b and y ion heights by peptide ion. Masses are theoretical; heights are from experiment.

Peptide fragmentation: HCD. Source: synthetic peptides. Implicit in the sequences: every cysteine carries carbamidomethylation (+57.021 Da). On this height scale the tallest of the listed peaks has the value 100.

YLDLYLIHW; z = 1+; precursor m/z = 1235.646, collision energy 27
277.1547 [7] "b2", 342.1561 [100] "y2", 392.1816 [16] "b3", 455.2401 [30] "y3"
505.2657 [24] "b4", 568.3242 [18] "y4", 668.3290 [35] "b5", 781.4131 [59] "b6"
844.4716 [14] "y6", 894.4971 [24] "b7", 959.4985 [3] "y7", 1031.5560 [54] "b8"

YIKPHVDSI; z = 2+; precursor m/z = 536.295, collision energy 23
132.1019 [5] "y1", 219.1339 [17] "y2", 277.1547 [31] "b2", 334.1609 [9] "y3"
369.7185 [5] "b6²⁺", 398.2216 [11] "y7²⁺", 405.2496 [5] "b3", 427.2320 [35] "b7²⁺"
433.2293 [4] "y4", 454.7636 [7] "y8²⁺", 470.7480 [40] "b8²⁺", 570.2882 [6] "y5"
639.3613 [10] "b5", 667.3409 [51] "y6", 738.4297 [18] "b6", 795.4359 [100] "y7"
853.4567 [15] "b7", 908.5200 [9] "y8", 940.4887 [3] "b8"

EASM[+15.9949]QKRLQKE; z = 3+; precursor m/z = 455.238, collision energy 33
148.0604 [53] "y1", 201.0870 [4] "b2", 276.1554 [39] "y2", 288.1190 [6] "b3"
337.2032 [6] "y5²⁺", 401.2507 [7] "y6²⁺", 465.2800 [27] "y7²⁺", 517.2980 [6] "y4"
538.7977 [33] "y8²⁺", 582.3137 [95] "y9²⁺", 608.8270 [21] "b10²⁺", 617.8323 [100] "y10²⁺"
673.3992 [18] "y5", 801.4941 [19] "y6", 929.5527 [15] "y7", 960.4931 [5] "b8"

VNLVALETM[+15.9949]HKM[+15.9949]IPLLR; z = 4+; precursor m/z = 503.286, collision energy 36
175.1190 [29] "y1", 214.1186 [62] "b2", 249.6736 [10] "y4²⁺", 288.2030 [7] "y2"
327.2027 [34] "b3", 401.2871 [9] "y3", 443.7808 [2] "y7²⁺", 497.3082 [2] "b5"
498.3398 [100] "y4", 505.2791 [8] "y12³⁺", 512.3102 [24] "y8²⁺", 528.9582 [2] "y13³⁺"
585.8279 [6] "y9²⁺", 611.4239 [20] "y5", 636.3517 [25] "y10²⁺", 700.8730 [30] "y11²⁺"
757.4151 [21] "y12²⁺", 758.4593 [29] "y6", 792.9337 [36] "y13²⁺", 842.4678 [13] "y14²⁺"
886.5543 [19] "y7", 1023.6132 [12] "y8"

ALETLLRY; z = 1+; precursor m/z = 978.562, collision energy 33
185.1284 [34] "b2", 314.1711 [21] "b3", 338.1823 [22] "y2", 415.2187 [78] "b4"
451.2664 [9] "y3", 528.3028 [48] "b5", 564.3504 [10] "y4", 641.3868 [18] "b6"
665.3981 [100] "y5", 794.4407 [8] "y6", 797.4880 [62] "b7"

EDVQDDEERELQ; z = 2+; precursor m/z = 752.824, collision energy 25
147.0764 [69] "y1", 245.0768 [40] "b2", 260.1605 [17] "y2", 344.1452 [20] "b3"
389.2031 [2] "y3", 472.2038 [9] "b4", 545.3042 [17] "y4", 558.7256 [4] "b9²⁺"
581.2546 [16] "y9²⁺", 587.2308 [6] "b5", 623.2469 [26] "b10²⁺", 630.7888 [19] "y10²⁺"
674.3468 [19] "y5", 679.7889 [9] "b11²⁺", 702.2577 [3] "b6", 803.3893 [17] "y6"
831.3003 [3] "b7", 918.4163 [34] "y7", 960.3429 [1] "b8", 1033.4432 [100] "y8"
1116.4440 [8] "b9", 1161.5018 [55] "y9", 1245.4866 [23] "b10", 1260.5702 [8] "y10"
1358.5707 [42] "b11", 1375.5972 [2] "y11"

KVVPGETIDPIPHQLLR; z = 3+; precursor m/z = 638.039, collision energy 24
175.1190 [5] "y1", 228.1707 [3] "b2", 288.2030 [3] "y2", 327.2391 [38] "b3"
382.2323 [100] "y6²⁺", 438.7743 [2] "y7²⁺", 470.2609 [7] "b9²⁺", 487.3007 [75] "y8²⁺"
518.7873 [22] "b10²⁺", 544.8142 [2] "y9²⁺", 575.3293 [2] "b11²⁺", 610.3559 [3] "b6"
651.8801 [5] "y11²⁺", 666.4045 [3] "y5", 744.9121 [3] "y13²⁺", 763.4573 [73] "y6"
793.4385 [84] "y14²⁺", 842.9727 [19] "y15²⁺", 892.5069 [6] "y16²⁺", 939.5146 [53] "b9"
973.5942 [12] "y8", 1036.5674 [3] "b10", 1088.6211 [7] "y9", 1149.6514 [18] "b11"

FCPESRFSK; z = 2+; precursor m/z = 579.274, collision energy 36
147.1128 [4] "y1", 234.1448 [1] "y2", 308.1064 [12] "b2", 381.2133 [2] "y3"
425.7245 [17] "y7²⁺", 505.7398 [6] "y8²⁺", 537.3143 [2] "y4", 624.3464 [24] "y5"
753.3890 [12] "y6", 850.4418 [100] "y7", 1010.4724 [2] "y8"

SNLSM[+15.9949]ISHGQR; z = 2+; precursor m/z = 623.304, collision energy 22
175.1190 [15] "y1", 202.0822 [80] "b2", 315.1663 [37] "b3", 360.1990 [62] "y3"
402.1983 [15] "b4", 466.2244 [41] "y8²⁺", 497.2579 [51] "y4", 522.7664 [100] "y9²⁺"
549.2337 [13] "b5", 579.7878 [14] "y10²⁺", 584.2899 [99] "y5", 662.3178 [12] "b6"
697.3740 [39] "y6", 749.3498 [13] "b7", 844.4094 [14] "y7", 886.4088 [46] "b8"
931.4414 [90] "y8"

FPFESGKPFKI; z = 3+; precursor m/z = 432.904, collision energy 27
132.1019 [10] "y1", 245.1284 [25] "b2", 252.6627 [10] "y4²⁺", 260.1969 [10] "y2"
388.7369 [5] "y7²⁺", 392.1969 [1] "b3", 407.2653 [4] "y3", 445.7240 [2] "b8²⁺"
453.2582 [4] "y8²⁺", 504.3181 [27] "y4", 521.2394 [3] "b4", 526.7924 [33] "y9²⁺"
575.3188 [100] "y10²⁺", 583.3057 [8] "b10²⁺", 665.2930 [3] "b6", 689.4344 [5] "y6"
776.4665 [18] "y7", 793.3879 [3] "b7", 890.4407 [4] "b8", 905.5091 [16] "y8"
1037.5090 [1] "b9", 1052.5775 [8] "y9"

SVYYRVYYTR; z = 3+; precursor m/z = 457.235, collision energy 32
175.1190 [11] "y1", 187.1077 [13] "b2", 276.1666 [1] "y2", 429.2350 [2] "y6²⁺"
439.2299 [3] "y3", 510.7667 [14] "y7²⁺", 592.2984 [100] "y8²⁺", 602.2933 [5] "y4"
641.8326 [5] "y9²⁺", 701.3617 [6] "y5"